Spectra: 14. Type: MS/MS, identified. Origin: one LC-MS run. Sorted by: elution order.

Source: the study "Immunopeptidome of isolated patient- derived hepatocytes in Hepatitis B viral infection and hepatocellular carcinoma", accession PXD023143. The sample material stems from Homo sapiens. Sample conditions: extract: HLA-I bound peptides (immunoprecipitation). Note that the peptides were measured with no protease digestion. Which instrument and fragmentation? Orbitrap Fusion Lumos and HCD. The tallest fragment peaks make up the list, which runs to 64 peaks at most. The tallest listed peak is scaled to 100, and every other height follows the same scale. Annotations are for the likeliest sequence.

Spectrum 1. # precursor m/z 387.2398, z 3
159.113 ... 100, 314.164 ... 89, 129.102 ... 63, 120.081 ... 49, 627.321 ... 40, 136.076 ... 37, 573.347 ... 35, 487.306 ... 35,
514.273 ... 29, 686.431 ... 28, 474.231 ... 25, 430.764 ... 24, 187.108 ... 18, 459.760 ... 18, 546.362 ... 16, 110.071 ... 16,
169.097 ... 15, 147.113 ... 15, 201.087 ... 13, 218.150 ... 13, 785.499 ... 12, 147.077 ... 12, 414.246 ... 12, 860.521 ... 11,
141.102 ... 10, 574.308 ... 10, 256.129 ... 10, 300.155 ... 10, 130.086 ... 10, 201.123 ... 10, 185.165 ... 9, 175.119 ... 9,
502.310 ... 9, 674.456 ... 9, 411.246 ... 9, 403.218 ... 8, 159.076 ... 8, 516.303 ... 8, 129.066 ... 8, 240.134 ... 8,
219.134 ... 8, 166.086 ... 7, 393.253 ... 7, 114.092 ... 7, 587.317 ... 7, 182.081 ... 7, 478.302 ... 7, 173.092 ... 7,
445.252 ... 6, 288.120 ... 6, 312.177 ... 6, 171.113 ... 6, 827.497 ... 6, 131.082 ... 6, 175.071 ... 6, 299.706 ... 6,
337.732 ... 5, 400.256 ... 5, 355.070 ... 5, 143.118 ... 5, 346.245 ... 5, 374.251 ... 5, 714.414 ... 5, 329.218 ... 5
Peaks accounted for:
147.113 y1 +K
218.150 y2 +A
346.245 y3 +K
546.362 y5 +SL
674.456 y6 +K
337.732 y6++
860.521 y8 +GE
430.764 y8++
487.306 y9++ +L
187.108 b2 +SV
129.102 y1-H2O
130.086 y1-NH3
201.123 y2-NH3
329.218 y3-NH3
478.302 y9-H2O++
169.097 b2-H2O
159.113 a2
300.155 int(LGE)
400.256 int(SLKA)
Putative IDs:
1. SVLGEKSLKAK, secure
Chemical formula: C51H94N14O16
Intensity explained: 37%
Another precursor seems to contribute: SSAEVIAQARK, 3+, precursor 387.22. Ions: b2 175.071, y3 374.251, y4 502.310, y5 573.347, y6 686.431, y7 785.499

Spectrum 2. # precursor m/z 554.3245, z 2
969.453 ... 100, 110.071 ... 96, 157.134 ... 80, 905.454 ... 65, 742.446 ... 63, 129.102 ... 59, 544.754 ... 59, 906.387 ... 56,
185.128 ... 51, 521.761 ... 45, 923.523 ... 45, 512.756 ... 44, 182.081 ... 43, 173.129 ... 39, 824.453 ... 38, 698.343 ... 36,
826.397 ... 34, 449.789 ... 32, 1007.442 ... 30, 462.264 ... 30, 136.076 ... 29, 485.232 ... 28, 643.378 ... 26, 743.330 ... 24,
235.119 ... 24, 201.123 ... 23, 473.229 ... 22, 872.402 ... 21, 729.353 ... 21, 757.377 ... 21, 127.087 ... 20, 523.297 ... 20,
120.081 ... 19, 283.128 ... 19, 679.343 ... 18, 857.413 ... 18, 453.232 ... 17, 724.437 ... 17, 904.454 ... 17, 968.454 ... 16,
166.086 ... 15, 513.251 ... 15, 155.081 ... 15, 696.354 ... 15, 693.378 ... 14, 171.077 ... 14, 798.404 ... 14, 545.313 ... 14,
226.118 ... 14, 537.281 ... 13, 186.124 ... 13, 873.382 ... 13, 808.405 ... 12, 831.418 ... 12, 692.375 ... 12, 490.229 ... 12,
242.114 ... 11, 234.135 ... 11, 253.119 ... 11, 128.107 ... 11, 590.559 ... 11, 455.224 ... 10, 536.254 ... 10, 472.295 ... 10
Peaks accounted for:
182.081 y1 +Y
696.354 y6
824.453 y7 +K
923.523 y8 +V
462.264 y8++
185.128 b2 +AI
157.134 a2
136.076 Imm-Y
Putative IDs:
1. AIVKEKGTVY, probable
Chemical formula: C51H86N12O15
Intensity explained: 19%

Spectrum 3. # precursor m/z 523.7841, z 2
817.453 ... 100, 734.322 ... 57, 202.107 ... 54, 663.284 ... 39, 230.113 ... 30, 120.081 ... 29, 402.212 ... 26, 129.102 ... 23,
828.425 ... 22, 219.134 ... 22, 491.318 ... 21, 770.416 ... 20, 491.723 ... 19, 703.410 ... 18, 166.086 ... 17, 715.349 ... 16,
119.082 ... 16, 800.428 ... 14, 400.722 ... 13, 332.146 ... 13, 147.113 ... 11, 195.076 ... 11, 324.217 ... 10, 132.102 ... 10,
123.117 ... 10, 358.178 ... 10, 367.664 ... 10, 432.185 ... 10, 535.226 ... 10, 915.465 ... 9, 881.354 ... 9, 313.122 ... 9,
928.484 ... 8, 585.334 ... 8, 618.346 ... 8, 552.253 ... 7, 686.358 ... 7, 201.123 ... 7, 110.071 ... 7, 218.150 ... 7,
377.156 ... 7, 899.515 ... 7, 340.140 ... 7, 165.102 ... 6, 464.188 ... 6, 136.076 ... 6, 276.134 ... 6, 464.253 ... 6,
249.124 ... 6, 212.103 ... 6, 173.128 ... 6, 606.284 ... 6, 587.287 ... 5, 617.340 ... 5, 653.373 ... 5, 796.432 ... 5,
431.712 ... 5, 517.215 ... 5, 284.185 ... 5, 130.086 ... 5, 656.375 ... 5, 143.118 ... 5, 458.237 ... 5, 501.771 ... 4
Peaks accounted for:
132.102 y1 +L
219.134 y2 +S
703.410 y6
817.453 y7 +N
230.113 b2 +TQ
587.287 b5 +NSR
715.349 b6 +Q
358.178 b6++
828.425 b7 +L
915.465 b8 +S
458.237 b8++
201.123 y2-H2O
800.428 y7-NH3
928.484 y8-NH3
464.253 y8-H2O++
212.103 b2-H2O
Putative IDs:
1. TQNSRQLSL, secure
Chemical formula: C42H75N15O16
Intensity explained: 33%

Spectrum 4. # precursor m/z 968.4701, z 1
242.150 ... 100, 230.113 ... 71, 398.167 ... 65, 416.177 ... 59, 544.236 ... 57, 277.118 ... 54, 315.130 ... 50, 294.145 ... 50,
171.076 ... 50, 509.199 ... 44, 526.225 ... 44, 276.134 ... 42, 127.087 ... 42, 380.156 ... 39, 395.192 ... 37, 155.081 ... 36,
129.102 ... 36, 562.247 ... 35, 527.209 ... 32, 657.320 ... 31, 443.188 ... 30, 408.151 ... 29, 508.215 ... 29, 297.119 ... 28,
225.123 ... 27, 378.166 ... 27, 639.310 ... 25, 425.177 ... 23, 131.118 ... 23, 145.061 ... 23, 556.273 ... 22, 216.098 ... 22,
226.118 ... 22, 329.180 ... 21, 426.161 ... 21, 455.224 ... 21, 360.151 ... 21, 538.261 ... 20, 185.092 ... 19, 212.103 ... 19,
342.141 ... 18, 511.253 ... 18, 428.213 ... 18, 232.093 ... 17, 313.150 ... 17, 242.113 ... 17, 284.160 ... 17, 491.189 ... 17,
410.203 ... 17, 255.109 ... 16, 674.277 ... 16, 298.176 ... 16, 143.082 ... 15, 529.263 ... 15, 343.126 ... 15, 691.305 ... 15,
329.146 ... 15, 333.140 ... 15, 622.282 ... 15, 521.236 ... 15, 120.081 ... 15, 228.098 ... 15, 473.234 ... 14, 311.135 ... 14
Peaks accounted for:
294.145 y2 +QF
395.192 y3 +T
242.150 b2 +IQ
329.180 b3 +S
473.234 b5 +GS
276.134 y2-H2O
622.282 y6-H2O
455.224 b5-H2O
556.273 b6-H2O
657.320 b7-H2O
120.081 Imm-F
Putative IDs:
1. IQSGSTTQF, secure
Chemical formula: C41H65N11O16
Intensity explained: 20%

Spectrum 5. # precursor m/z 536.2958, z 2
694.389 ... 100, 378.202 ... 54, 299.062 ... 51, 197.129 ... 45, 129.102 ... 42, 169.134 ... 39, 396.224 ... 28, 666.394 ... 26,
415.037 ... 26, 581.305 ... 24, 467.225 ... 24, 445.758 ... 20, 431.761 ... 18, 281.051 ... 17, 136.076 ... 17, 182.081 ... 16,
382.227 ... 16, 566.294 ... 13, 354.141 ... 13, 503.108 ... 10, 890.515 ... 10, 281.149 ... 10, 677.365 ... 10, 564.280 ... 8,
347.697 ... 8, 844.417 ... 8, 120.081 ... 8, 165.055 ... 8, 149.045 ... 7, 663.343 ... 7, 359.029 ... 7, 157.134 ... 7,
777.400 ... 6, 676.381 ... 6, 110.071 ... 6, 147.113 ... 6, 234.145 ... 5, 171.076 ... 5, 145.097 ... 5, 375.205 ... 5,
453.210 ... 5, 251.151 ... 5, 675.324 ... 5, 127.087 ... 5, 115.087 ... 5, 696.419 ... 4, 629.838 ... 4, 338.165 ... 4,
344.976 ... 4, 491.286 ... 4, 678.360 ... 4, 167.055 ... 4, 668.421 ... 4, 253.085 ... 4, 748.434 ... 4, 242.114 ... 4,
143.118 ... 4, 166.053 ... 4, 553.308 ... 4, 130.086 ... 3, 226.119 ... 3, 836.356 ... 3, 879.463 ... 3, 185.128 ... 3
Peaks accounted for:
182.081 y1 +Y
281.149 y2 +V
378.202 y3 +P
491.286 y4 +I
844.417 y7 +SEH
581.305 b5
694.389 b6 +I
347.697 b6++
396.224 b7++ +P
890.515 b8 +V
445.758 b8++
564.280 b5-NH3
676.381 b6-H2O
677.365 b6-NH3
553.308 a5
666.394 a6
354.141 int(SEH)
453.210 int(VSEH)
467.225 int(SEHI)
110.071 Imm-H
136.076 Imm-Y
Putative IDs:
1. KVSEHIPVY, secure
Chemical formula: C50H78N12O14
Intensity explained: 48%

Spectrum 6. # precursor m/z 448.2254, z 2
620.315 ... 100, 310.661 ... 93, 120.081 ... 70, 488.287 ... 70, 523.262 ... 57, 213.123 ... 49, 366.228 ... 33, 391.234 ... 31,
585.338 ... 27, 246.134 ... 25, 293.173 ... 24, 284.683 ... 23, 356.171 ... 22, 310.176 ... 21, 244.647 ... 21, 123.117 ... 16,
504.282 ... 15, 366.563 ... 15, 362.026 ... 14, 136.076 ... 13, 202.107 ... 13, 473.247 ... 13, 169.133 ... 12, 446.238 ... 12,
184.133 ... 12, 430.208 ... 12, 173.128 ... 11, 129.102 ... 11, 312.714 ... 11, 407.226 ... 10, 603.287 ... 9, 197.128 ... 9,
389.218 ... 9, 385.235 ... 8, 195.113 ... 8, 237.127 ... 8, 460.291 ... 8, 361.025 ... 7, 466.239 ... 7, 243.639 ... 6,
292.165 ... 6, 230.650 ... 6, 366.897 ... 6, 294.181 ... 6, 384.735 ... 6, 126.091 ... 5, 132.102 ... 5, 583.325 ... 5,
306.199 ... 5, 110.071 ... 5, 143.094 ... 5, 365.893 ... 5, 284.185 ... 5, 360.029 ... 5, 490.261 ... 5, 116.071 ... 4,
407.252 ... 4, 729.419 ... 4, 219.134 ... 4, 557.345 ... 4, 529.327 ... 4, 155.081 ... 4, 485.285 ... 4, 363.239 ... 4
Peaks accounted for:
466.239 y4
523.262 y5 +G
620.315 y6 +P
310.661 y6++
430.208 b5
603.287 y6-NH3
120.081 Imm-F
Putative IDs:
1. GAFPGGSRF, probable
Chemical formula: C41H58N12O11
Intensity explained: 33%

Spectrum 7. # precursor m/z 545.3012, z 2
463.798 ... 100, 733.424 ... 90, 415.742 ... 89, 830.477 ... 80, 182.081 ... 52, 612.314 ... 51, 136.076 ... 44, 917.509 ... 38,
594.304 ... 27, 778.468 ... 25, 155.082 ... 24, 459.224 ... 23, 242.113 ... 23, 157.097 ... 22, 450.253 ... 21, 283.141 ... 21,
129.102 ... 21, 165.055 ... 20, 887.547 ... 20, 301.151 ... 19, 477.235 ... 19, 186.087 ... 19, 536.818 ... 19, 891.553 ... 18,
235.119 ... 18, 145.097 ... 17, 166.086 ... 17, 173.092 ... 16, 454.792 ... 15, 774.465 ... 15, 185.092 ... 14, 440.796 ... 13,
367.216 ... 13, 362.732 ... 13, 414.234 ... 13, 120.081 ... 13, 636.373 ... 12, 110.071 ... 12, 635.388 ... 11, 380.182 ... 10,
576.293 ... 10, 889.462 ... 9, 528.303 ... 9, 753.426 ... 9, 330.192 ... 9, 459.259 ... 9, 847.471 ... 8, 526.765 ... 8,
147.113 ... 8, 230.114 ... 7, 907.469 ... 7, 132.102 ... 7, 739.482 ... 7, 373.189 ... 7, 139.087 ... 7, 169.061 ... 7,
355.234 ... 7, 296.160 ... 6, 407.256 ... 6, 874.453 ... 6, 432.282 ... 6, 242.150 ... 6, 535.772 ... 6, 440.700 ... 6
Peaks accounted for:
147.113 y1 +K
636.373 y5
733.424 y6 +P
367.216 y6++
830.477 y7 +P
415.742 y7++
917.509 y8 +S
459.259 y8++
173.092 b2 +AT
129.102 y1-H2O
450.253 y8-H2O++
155.082 b2-H2O
242.113 b3-H2O
145.097 a2
373.189 int(PFQ)
120.081 Imm-F
Putative IDs:
1. ATSPPFQLTK, secure
Chemical formula: C50H80N12O15
Intensity explained: 37%

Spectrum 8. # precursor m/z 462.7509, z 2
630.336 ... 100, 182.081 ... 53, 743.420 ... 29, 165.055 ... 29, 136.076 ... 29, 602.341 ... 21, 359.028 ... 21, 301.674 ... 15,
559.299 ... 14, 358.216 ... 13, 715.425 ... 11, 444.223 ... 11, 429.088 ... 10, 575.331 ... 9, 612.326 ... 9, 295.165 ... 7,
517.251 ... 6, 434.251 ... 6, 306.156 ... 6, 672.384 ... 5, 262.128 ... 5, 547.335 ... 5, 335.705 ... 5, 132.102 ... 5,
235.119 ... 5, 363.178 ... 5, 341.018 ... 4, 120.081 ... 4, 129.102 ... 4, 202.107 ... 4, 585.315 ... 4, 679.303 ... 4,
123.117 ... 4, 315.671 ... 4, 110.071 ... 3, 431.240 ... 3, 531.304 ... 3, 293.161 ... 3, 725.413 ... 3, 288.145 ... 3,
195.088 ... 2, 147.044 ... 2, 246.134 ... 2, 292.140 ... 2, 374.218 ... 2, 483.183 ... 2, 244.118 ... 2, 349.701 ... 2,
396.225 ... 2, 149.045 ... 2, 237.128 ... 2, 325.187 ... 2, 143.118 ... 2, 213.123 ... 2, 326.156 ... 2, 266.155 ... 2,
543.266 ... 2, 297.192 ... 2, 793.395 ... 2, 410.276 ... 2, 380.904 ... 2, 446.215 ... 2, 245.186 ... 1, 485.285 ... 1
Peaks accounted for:
182.081 y1 +Y
295.165 y2 +I
306.156 b3 +APH
363.178 b4 +G
517.251 b6 +PG
630.336 b7 +L
315.671 b7++
743.420 b8 +I
288.145 b3-H2O
612.326 b7-H2O
725.413 b8-H2O
602.341 a7
715.425 a8
195.088 int(HG)
235.119 int(PH)
292.140 int(PHG)
325.187 int(GPGL)
446.215 int(PHGPG)
559.299 int(PHGPGL)
110.071 Imm-H
136.076 Imm-Y
Putative IDs:
1. APHGPGLIY, secure
Chemical formula: C44H65N11O11
Intensity explained: 60%

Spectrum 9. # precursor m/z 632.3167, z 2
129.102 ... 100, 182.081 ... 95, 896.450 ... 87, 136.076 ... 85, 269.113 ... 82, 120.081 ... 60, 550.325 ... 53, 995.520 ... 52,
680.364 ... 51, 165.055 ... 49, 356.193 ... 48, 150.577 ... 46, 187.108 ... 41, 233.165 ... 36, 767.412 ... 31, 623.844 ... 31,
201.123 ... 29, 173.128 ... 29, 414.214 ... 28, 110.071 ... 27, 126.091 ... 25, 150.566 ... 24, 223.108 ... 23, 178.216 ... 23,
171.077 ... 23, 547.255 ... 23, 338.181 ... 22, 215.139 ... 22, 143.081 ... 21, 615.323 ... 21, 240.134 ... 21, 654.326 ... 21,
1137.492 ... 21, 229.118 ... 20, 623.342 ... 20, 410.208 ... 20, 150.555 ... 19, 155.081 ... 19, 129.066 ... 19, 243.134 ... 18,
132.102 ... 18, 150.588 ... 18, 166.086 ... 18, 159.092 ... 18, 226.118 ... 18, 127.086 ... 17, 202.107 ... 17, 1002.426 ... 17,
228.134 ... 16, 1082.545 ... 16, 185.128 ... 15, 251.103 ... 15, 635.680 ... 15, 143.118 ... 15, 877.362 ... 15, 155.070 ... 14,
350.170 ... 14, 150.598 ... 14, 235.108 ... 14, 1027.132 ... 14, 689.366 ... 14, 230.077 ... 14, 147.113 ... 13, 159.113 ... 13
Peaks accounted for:
182.081 y1 +Y
269.113 y2 +S
654.326 b5
767.412 b6 +L
896.450 b7 +E
995.520 b8 +V
1082.545 b9 +S
251.103 y2-H2O
350.170 y3-H2O
240.134 b2-NH3
136.076 Imm-Y
Putative IDs:
1. KQYYALEVSY, secure
Chemical formula: C60H86N12O18
Intensity explained: 28%

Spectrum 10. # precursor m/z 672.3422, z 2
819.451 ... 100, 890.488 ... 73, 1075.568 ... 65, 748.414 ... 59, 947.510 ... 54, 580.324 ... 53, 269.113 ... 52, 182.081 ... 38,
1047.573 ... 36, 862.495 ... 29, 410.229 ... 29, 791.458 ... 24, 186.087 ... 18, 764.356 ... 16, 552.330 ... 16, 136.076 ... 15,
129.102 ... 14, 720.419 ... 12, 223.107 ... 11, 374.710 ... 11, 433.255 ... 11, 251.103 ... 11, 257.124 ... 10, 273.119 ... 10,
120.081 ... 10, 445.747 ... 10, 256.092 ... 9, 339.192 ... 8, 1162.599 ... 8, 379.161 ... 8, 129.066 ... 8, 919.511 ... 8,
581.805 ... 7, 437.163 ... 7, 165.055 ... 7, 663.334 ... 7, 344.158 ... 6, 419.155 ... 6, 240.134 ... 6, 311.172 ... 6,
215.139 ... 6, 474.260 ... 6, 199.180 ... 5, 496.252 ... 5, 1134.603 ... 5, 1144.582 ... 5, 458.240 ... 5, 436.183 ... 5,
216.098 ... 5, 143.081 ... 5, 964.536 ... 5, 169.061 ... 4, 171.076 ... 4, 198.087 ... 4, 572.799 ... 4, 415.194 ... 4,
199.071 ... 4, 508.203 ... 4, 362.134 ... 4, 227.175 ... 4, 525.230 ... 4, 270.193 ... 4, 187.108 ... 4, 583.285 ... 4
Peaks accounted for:
182.081 y1 +Y
269.113 y2 +S
525.230 y5 +AGQ
764.356 y8 +PAA
270.193 b2 +RL
433.255 b3 +Y
580.324 b4 +F
748.414 b6 +PA
374.710 b6++
819.451 b7 +A
410.229 b7++
890.488 b8 +A
445.747 b8++
947.510 b9 +G
474.260 b9++
1075.568 b10 +Q
1162.599 b11 +S
581.805 b11++
251.103 y2-H2O
379.161 y3-H2O
436.183 y4-H2O
437.163 y4-NH3
508.203 y5-NH3
1144.582 b11-H2O
572.799 b11-H2O++
552.330 a4
720.419 a6
791.458 a7
862.495 a8
919.511 a9
1047.573 a10
1134.603 a11
663.334 p-H2O++
129.066 int(AG)
143.081 int(AA)
186.087 int(GQ)
198.087 int(QS-H2O)
216.098 int(QS)
240.134 int(PAA)
257.124 int(AGQ)
273.119 int(GQS)
311.172 int(PAAA)
344.158 int(AGQS)
496.252 int(PAAAGQ)
120.081 Imm-F
136.076 Imm-Y
Putative IDs:
1. RLYFPAAAGQSY, secure
Chemical formula: C63H90N16O17
Intensity explained: 89%

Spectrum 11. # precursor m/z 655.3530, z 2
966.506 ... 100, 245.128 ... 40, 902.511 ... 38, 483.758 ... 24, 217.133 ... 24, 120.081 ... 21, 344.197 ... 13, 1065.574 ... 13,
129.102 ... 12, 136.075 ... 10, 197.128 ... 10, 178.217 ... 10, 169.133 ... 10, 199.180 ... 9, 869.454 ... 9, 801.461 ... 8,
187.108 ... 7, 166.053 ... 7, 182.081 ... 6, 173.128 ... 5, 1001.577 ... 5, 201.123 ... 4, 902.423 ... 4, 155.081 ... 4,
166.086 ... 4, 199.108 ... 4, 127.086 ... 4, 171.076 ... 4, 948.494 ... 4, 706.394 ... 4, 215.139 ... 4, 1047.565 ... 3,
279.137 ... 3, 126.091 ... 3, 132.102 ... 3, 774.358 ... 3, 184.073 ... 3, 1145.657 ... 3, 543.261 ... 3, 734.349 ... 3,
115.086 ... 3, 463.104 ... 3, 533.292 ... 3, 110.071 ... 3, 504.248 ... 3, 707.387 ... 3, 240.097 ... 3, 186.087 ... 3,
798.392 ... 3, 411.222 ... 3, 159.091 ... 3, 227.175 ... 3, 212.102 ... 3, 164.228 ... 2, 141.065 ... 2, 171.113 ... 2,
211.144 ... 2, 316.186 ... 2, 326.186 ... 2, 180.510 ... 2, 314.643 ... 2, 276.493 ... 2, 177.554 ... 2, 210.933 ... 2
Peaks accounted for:
166.053 y1 +M[Oxidation]
279.137 y2 +I
706.394 y6
869.454 y7 +Y
966.506 y8 +P
483.758 y8++
1065.574 y9 +V
533.292 y9++
245.128 b2 +FP
344.197 b3 +V
215.139 y2-CH4SO
902.511 y8-CH4SO
948.494 y8-H2O
1001.577 y9-CH4SO
1047.565 y9-H2O
326.186 b3-H2O
217.133 a2
169.133 int(PV-CO)
197.128 int(PV)
199.180 int(LI-CO)
227.175 int(LI)
120.081 Imm-F
136.075 Imm-Y
Putative IDs:
1. FPVPYSRALIM[Oxidation], secure
Chemical formula: C62H96N14O15S
Intensity explained: 70%

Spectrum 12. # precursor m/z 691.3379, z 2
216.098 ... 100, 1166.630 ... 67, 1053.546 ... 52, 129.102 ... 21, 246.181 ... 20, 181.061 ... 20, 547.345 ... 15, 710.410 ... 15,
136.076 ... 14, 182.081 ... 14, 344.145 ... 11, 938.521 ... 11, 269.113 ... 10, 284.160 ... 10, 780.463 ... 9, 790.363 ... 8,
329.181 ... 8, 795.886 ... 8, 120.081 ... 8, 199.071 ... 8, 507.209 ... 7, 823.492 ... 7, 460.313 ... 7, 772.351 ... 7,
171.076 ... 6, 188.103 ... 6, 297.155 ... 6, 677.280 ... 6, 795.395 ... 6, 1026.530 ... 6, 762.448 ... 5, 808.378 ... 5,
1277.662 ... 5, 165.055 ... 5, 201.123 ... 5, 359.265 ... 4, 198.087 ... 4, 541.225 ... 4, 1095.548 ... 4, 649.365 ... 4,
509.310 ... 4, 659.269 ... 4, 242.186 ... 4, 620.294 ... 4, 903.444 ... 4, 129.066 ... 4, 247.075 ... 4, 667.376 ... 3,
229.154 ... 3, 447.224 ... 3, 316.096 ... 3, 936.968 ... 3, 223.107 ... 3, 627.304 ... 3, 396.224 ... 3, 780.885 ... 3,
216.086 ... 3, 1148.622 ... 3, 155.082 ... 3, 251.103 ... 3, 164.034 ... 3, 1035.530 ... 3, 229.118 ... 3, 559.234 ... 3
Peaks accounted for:
182.081 y1 +Y
269.113 y2 +S
509.310 b5
667.376 b7 +GT
780.463 b8 +I
1026.530 b10 +MD
251.103 y2-H2O
649.365 b7-H2O
762.448 b8-H2O
1095.548 b11-H2O
136.076 Imm-Y
Putative IDs:
1. LPAQVGTIMDSSY, probable
Chemical formula: C60H96N14O21S
Intensity explained: 12%
Another precursor seems to contribute: SQIDDLYSTIKV, 2+, precursor 691.36. Ions: b2 216.098, y2 246.181, b3 329.181, y3 359.265, y4 460.313, y5 547.345, b5 559.234, y6 710.410, y7 823.492, y8 938.521, y9 1053.546, y10 1166.630

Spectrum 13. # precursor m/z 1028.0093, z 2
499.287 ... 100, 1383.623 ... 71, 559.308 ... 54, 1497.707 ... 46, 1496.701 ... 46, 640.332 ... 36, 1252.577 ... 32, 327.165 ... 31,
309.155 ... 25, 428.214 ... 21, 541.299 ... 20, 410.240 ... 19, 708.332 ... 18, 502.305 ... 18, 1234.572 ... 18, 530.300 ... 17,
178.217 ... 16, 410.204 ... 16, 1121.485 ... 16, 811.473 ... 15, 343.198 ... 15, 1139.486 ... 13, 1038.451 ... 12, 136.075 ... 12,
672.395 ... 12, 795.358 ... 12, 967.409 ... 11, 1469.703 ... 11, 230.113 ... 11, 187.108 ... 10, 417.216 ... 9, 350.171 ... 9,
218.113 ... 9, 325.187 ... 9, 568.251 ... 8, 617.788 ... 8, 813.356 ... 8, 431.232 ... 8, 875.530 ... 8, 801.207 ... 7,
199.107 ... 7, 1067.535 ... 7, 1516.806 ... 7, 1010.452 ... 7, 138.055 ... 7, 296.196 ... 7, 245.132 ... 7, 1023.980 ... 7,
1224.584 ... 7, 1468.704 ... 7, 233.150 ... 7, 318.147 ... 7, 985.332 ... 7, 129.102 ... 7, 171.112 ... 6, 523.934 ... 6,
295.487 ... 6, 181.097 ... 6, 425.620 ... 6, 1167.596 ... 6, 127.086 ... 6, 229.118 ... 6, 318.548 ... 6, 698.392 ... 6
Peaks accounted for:
233.150 y2 +TI
559.308 y5 +PTQ
672.395 y6 +L
229.118 b2 +VE
708.332 b7
795.358 b8 +S
967.409 b10 +GD
1038.451 b11 +A
1139.486 b12 +T
1252.577 b13 +L
1383.623 b14 +M
1496.701 b15 +L
343.198 y3-H2O
541.299 y5-H2O
1121.485 b12-H2O
1234.572 b13-H2O
617.788 b13-H2O++
1010.452 a11
1224.584 a13
1468.704 a15
309.155 int(PTQ-H2O)
327.165 int(PTQ)
417.216 int(ATLM)
428.214 int(PTQT)
1469.703 a15 iso1
1497.707 b15 iso1
Putative IDs:
1. VEDAGVHSGDATLMLPTQTI, secure
Chemical formula: C87H143N23O32S
Intensity explained: 54%

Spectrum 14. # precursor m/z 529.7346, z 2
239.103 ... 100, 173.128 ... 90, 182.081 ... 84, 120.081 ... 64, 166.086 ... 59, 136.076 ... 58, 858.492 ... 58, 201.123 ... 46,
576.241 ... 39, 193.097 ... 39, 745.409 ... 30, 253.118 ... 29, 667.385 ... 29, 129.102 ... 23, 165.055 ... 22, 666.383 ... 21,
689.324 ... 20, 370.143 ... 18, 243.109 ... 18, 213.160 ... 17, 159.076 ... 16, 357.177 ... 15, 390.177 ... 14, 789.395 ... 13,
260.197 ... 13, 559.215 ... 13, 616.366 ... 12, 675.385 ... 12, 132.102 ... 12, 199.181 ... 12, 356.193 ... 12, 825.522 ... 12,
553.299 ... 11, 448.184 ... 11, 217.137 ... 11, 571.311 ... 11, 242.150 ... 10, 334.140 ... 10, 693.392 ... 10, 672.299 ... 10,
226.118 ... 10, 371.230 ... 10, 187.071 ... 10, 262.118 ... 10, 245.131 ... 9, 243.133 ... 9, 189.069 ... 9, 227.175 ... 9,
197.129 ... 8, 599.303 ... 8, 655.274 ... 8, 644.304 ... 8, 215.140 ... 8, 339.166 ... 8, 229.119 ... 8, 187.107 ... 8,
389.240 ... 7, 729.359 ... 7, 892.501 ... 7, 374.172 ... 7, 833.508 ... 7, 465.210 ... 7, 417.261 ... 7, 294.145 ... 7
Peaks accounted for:
182.081 y1 +Y
239.103 y2 +G
370.143 y3 +M
187.071 b2 +DA
334.140 b3 +F
448.184 b4 +N
576.241 b5 +Q
689.324 b6 +I
559.215 b5-NH3
672.299 b6-NH3
159.076 a2
356.193 int(NQI)
390.177 int(FNQ)
120.081 Imm-F
136.076 Imm-Y
Putative IDs:
1. DAFNQIMGY, secure
Chemical formula: C47H67N11O15S
Intensity explained: 37%